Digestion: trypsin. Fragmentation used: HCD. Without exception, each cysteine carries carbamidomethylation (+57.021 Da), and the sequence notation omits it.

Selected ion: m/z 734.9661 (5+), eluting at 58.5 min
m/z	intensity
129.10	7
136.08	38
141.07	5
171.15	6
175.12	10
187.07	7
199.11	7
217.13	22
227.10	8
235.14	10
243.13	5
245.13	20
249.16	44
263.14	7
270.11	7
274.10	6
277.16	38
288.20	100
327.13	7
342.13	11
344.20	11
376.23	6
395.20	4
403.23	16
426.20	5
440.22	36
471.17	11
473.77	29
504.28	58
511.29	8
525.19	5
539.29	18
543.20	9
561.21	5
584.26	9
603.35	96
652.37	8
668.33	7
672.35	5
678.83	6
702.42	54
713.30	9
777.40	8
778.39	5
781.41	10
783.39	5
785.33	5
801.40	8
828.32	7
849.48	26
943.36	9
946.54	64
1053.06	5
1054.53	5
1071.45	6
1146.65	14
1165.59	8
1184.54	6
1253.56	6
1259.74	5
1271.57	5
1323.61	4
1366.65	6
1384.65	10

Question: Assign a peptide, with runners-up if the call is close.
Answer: LYYVLESGEGTEPEDELEDDKISLPFVVTDLR
Probability correct: 99%

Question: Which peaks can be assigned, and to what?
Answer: {"175.12": "y1 +R", "288.20": "y2 +L", "403.23": "y3 +D", "504.28": "y4 +T", "603.35": "y5 +V", "702.42": "y6 +V", "849.48": "y7 +F", "946.54": "y8 +P", "473.77": "y8++", "1146.65": "y10 +SL", "1259.74": "y11 +I", "1165.59": "y20++", "777.40": "y20+++", "277.16": "b2 +LY", "440.22": "b3 +Y", "539.29": "b4 +V", "652.37": "b5 +L", "781.41": "b6 +E", "1323.61": "b12-H2O", "249.16": "a2", "511.29": "a4", "187.07": "int(GE)", "199.11": "int(EP-CO)", "217.13": "int(PF-CO)", "227.10": "int(EP)", "235.14": "int(YV-CO)", "243.13": "int(LE)", "245.13": "int(PF)", "263.14": "int(YV)", "274.10": "int(ESG)", "327.13": "int(YY)", "342.13": "int(PED)", "344.20": "int(PFV)", "376.23": "int(YVL)", "426.20": "int(YYV)", "471.17": "int(EPED)", "584.26": "int(PEDEL)", "713.30": "int(PEDELE)", "136.08": "immonium Y"}

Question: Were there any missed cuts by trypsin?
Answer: Missed cleavages: 1; C-terminal to K21.

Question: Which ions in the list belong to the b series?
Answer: b2, b3, b4, b5 and b6.